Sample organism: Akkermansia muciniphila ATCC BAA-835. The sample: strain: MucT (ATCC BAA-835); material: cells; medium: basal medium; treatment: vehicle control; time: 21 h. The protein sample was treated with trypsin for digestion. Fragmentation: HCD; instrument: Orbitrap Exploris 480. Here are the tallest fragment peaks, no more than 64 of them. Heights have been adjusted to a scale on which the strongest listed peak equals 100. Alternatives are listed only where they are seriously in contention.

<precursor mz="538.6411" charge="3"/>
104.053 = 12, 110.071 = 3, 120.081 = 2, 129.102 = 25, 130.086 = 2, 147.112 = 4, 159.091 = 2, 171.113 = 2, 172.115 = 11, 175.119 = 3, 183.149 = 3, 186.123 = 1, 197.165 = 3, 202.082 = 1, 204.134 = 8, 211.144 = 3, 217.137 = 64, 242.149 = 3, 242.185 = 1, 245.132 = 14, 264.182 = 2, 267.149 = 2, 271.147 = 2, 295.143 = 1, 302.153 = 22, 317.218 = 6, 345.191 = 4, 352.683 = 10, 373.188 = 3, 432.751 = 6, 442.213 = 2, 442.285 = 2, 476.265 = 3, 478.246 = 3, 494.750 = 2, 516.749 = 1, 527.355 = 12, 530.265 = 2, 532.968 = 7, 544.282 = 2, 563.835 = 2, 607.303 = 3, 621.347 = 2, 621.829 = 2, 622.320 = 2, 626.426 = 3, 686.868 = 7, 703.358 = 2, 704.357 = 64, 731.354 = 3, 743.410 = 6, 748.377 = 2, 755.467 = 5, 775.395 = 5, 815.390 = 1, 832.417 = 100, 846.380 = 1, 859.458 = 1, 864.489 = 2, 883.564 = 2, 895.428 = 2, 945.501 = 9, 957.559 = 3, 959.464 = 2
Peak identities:
  147.112 y1
  204.134 y2
  317.218 y3
  527.355 y5
  264.182 y5(2+)
  626.426 y6
  755.467 y7
  883.564 y8
  442.285 y8(2+)
  563.835 y10(2+)
  621.347 y11(2+)
  686.868 y12(2+)
  743.410 y13(2+)
  242.185 b2
  731.354 b6
  494.750 b8(2+)
  544.282 b9(2+)
  129.102 y1-18
  130.086 y1-17
  186.123 y2-18
  703.358 a6
  532.968 precursor-17(3+)
  104.053 imm(M)
  159.091 imm(W)
Best hit: KIMDGWKEVPILGK
How sure: 0.99
Elemental formula: C75H124N18O19S
Matched intensity: 24%
Measured neutral mass: 1612.901 Da
Residues whose order the peaks leave open: G5-W6, P10-I11
Probably mixed in: MIGAPMMGIR/2 at m/z 538.77, with y1 175.119, b2 245.132, b3 302.153, b4 373.188, y4 476.265, y5 607.303, y6 704.357, y7 775.395, y8 832.417, y9 945.501